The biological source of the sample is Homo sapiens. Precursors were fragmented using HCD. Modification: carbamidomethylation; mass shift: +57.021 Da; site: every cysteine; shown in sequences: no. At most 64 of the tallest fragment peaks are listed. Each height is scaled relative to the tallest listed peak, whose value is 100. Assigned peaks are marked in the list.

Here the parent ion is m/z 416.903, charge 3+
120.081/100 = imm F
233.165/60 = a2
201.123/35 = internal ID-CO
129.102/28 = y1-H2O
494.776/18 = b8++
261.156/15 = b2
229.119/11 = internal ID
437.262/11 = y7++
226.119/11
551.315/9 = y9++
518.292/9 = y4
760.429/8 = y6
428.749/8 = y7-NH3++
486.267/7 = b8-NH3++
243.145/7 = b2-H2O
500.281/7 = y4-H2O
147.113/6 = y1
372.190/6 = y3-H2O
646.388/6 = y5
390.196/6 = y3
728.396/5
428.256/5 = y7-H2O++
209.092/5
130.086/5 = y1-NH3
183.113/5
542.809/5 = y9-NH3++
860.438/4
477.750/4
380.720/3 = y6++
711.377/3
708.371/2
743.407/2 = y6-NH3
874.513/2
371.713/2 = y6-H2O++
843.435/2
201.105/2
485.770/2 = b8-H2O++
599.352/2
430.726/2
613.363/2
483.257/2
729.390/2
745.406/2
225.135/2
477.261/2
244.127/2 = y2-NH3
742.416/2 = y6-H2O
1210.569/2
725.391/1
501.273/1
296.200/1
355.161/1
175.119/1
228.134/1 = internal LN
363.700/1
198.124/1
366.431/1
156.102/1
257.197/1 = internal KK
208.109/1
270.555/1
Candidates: {"FIDLNKKENK": "near certain, 99%"}
Intensity explained: 84%
Residues whose order the peaks leave open: none